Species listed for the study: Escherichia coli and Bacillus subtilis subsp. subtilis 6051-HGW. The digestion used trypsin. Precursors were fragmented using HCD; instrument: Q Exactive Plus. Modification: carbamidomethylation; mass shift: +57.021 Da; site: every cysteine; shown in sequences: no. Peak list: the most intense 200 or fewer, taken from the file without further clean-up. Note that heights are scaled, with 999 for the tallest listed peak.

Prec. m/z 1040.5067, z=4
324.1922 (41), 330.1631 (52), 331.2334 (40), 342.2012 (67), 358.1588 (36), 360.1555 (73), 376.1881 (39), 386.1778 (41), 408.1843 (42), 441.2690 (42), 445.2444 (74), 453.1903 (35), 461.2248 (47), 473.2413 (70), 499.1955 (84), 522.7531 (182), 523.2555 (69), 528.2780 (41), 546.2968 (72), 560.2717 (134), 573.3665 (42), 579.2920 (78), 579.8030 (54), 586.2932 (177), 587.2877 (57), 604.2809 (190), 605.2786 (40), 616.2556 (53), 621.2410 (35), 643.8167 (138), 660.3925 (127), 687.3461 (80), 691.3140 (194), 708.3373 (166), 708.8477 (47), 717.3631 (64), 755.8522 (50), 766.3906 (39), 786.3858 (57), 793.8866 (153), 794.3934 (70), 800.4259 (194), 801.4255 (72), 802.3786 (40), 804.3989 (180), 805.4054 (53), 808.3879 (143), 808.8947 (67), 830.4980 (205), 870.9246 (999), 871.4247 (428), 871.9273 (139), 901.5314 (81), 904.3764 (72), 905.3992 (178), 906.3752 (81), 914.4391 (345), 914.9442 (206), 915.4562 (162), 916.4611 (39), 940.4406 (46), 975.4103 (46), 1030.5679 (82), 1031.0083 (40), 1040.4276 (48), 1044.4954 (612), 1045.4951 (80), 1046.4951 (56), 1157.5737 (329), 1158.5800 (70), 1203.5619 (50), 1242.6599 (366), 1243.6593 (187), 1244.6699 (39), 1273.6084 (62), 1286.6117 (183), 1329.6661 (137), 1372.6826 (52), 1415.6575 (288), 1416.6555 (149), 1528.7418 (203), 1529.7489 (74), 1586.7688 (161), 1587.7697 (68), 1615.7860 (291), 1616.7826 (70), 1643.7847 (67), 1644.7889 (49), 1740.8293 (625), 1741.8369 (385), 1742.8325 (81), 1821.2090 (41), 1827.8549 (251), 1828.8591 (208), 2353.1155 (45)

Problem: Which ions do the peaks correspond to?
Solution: 331.2334 is y3 +AIK; 573.3665 is y5 +LE; 660.3925 is y6 +S; 830.4980 is y8 +GI; 901.5314 is y9 +A; 1030.5679 is y10 +E; 1242.6599 is y12 +PD; 1329.6661 is y13 +S; 1586.7688 is y15 +PC; 793.8866 is y15++; 1643.7847 is y16 +G; 1740.8293 is y17 +P; 870.9246 is y17++; 1372.6826 is y26++; 386.1778 is b3 +RND; 586.2932 is b5 +SI; 687.3461 is b6 +T; 800.4259 is b7 +I; 1044.4954 is b9 +DE; 522.7531 is b9++; 1157.5737 is b10 +I; 579.2920 is b10++; 1286.6117 is b11 +E; 643.8167 is b11++; 1415.6575 is b12 +E; 708.3373 is b12++; 1528.7418 is b13 +L; 1615.7860 is b14 +S; 808.3879 is b14++; 1827.8549 is b16 +PD; 914.4391 is b16++; 330.1631 is int TID; 358.1588 is int IDE; 360.1555 is int PDF; 376.1881 is int DFL; 445.2444 is int LMIS; 473.2413 is int PDFL; 499.1955 is int PGPCS; 604.2809 is int PDFLM; 717.3631 is int PDFLMI; 523.2555 is b9++ isotope; 605.2786 is int PDFLM isotope; 794.3934 is y15++ isotope; 801.4255 is b7 isotope; 808.8947 is b14++ isotope; 871.4247 is y17++ isotope; 871.9273 is y17++ 2nd isotope; 914.9442 is b16++ isotope; 1045.4951 is b9 isotope; 1046.4951 is b9 2nd isotope; 1158.5800 is b10 isotope; 1243.6593 is y12 isotope; 1244.6699 is y12 2nd isotope; 1416.6555 is b12 isotope; 1529.7489 is b13 isotope; 1587.7697 is y15 isotope; 1616.7826 is b14 isotope; 1644.7889 is y16 isotope; 1741.8369 is y17 isotope; 1742.8325 is y17 2nd isotope; 1828.8591 is b16 isotope

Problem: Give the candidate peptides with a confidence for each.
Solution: RNDSITIDEIEELSPDFLMISPGPCSPDEAGISLEAIK [0.99]

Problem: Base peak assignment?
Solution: Identity of m/z 870.9246: y17++ - the last 17 residues (PGPCSPDEAGISLEAIK), charge 2+.

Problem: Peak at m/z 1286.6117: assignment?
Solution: m/z 1286.6117 represents b11, namely the first 11 residues (RNDSITIDEIE), charge 1+.